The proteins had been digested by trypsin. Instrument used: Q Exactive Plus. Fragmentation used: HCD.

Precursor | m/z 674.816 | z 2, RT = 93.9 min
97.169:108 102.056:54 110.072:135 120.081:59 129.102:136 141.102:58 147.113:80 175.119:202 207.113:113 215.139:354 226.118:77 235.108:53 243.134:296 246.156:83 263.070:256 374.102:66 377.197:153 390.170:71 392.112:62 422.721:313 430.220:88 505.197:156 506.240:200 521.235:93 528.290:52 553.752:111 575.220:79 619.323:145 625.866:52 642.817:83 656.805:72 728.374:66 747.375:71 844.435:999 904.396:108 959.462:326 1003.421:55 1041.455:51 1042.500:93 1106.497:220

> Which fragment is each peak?
175.119 is y1 | 246.156 is y2 | 377.197 is y3 | 506.240 is y4 | 619.323 is y5 | 747.375 is y6 | 844.435 is y7 | 422.721 is y7²⁺ | 959.462 is y8 | 1106.497 is y9 | 553.752 is y9²⁺ | 243.134 is b2 | 390.170 is b3 | 505.197 is b4 | 1042.500 is y9-CH4SO | 215.139 is a2 | 642.817 is parent-CH4SO²⁺ | 226.118 is PQ internal | 263.070 is M(ox)D internal | 374.102 is EM(ox)D-H2O internal | 392.112 is EM(ox)D internal | 102.056 is E immonium

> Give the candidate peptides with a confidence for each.
LEM(ox)DPQLEMAR
Confidence: firm
Alternatives: none